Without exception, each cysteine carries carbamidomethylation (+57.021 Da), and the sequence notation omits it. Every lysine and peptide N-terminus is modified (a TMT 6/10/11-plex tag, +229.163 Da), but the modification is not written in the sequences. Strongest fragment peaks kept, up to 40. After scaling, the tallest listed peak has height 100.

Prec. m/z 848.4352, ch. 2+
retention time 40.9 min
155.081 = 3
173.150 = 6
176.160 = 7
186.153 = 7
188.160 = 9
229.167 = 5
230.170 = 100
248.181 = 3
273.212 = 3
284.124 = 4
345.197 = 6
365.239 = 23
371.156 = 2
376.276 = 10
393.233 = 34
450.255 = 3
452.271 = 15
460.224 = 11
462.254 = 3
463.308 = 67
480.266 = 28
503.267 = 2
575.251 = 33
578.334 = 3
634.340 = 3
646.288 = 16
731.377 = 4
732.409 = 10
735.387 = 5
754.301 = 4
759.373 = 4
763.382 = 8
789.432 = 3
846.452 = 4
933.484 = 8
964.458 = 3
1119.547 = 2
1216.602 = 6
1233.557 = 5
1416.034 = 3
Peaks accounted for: y1 +K = 376.276, y2 +S = 463.308, y3 +D = 578.334, y5 +PG = 732.409, y6 +G = 789.432, y7 +G = 846.452, y8 +S = 933.484, y10 +GE = 1119.547, y11 +P = 1216.602, b1 +Y = 393.233, b2 +S = 480.266, b4 +PG = 634.340, b5 +E = 763.382, b8 +SGG = 964.458, b11 +PGD = 1233.557, b2-H2O = 462.254, a1 = 365.239, a2 = 452.271, a5 = 735.387, internal-PG = 155.081, internal-PGE = 284.124, internal-SPGE = 371.156, whole tag = 230.170
Putative peptide: YSPGESGGPGDSK
P(correct): 99%
Monoisotopic mass: 1694.8517 Da | Error: +2.4 ppm | Share of listed intensity explained: 74% | Cleavages seen: 11 of 12 | Order taken from the database: P9-G10

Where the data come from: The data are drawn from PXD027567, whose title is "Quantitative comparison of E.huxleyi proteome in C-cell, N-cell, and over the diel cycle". The material is from Emiliania huxleyi. Protease for the digest: trypsin. The mass spectrometer used was Q Exactive HF, with HCD as the fragmentation method.